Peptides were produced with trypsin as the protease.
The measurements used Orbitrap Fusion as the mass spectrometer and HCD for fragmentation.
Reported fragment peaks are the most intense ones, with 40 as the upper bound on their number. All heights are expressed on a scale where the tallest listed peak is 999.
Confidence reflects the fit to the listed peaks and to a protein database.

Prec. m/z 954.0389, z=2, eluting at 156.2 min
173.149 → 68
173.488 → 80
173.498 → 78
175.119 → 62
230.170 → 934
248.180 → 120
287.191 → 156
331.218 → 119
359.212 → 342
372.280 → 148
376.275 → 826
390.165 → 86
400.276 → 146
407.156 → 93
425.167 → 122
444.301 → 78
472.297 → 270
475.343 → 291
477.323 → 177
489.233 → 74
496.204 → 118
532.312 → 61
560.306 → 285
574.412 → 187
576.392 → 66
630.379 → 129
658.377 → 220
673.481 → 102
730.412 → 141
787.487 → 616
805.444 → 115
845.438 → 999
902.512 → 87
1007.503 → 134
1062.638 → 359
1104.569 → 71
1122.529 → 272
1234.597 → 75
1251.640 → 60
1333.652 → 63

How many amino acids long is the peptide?
Number of residues: 13.

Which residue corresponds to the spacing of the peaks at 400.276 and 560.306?
With a residue mass of 160.031, cysteine (C) with carbamidomethylation matches the gap of 160.030.

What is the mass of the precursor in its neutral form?
Neutral mass: 1906.063 Da; formula: (m/z − 1.00728) × 2.

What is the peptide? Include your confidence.
[+229.1629]-GIC[+57.0215]VADPYEVVVK[+229.1629] 99%

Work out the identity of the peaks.
y1 (376.275), y2 (475.343), y3 (574.412), y4 (673.481), y7 (1062.638), b1 (287.191), b2 (400.276), b3 (560.306), b5 (730.412), b6 (845.438), b9 (1234.597), a2 (372.280), a3 (532.312), internal-PYE (390.165), internal-PYEV (489.233), whole tag (230.170)
Likely interfering peptide: [+229.1629]-ELWFSDDPNVTK[+229.1629]/2 at m/z 955.01, with b2 (472.297), y2 (477.323), y3 (576.392), b3 (658.377), y5 (787.487), b4 (805.444), y6 (902.512), b6 (1007.503), y8 (1104.569), b7 (1122.529), y9 (1251.640)